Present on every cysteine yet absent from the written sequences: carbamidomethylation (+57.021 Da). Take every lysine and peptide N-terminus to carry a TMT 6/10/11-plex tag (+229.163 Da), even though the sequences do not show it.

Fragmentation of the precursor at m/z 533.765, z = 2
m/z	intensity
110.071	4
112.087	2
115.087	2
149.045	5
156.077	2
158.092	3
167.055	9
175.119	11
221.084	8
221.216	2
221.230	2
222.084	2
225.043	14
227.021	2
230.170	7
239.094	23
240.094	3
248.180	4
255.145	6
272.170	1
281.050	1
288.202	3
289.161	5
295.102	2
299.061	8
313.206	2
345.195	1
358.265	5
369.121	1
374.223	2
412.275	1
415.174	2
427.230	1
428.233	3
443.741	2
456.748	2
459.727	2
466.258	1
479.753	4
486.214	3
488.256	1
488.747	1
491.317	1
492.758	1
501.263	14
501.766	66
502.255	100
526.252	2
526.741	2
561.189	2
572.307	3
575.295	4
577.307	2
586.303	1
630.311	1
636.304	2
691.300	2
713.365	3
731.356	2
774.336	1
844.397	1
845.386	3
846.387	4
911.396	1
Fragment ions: 175.119 y1, 272.170 y2, 575.295 y5, 158.092 y1-NH3, 255.145 y2-NH3, 428.233 b2-CH4SO, 630.311 b4-CH4SO, 731.356 b5-CH4SO, 501.766 p-CH4SO++, 112.087 imm R-NH3, 230.170 cleaved tag
Suggested sequence: M(ox)DAMTPR (prob. 0.50)

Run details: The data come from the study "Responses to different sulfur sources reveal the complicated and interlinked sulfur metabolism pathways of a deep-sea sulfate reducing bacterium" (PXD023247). The sample comes from Oceanidesulfovibrio marinus. Conditions of this sample: run type: fraction series; strain: CS1; material: cells. The protease here was trypsin. MS instrument: Q Exactive Plus | fragmentation: HCD.